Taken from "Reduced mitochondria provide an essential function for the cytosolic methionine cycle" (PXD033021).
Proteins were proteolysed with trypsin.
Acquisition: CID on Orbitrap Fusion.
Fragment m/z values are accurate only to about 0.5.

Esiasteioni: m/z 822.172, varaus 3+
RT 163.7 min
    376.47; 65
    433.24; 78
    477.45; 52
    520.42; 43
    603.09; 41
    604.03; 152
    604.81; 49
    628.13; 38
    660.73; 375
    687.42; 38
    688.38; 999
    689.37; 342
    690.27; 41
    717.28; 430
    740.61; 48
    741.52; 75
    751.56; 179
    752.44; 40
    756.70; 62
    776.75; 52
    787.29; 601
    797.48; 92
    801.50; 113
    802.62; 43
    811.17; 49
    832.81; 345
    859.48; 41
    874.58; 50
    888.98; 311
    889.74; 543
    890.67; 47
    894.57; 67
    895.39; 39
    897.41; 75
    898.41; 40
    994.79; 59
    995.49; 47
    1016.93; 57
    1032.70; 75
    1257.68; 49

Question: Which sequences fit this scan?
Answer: (+42.01)-STK(+229.16)PVIPVILLC(+57.02)ALPASGK(+229.16)
Probability: 99%

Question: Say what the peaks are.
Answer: 376.47 y1+; 433.24 y2+; 520.42 y3+; 604.03 b9++; 660.73 b10++; 688.38 y5+; 689.37 y5+ M+1; 717.28 b11++; 797.48 b12++; 801.50 y6+; 802.62 y6+ M+1; 832.81 b13++; 888.98 b14++; 897.41 b6+; 898.41 b6+ M+1; 994.79 b7+; 1016.93 b17++; 1032.70 y8+

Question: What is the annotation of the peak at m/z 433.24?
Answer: Peak at m/z 433.24, assigned y2+: the last 2 residues (GK), charge 1+.

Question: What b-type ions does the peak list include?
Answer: b6, b7, b9, b10, b11, b12, b13, b14 and b17.

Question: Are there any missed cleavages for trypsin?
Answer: The peptide contains none.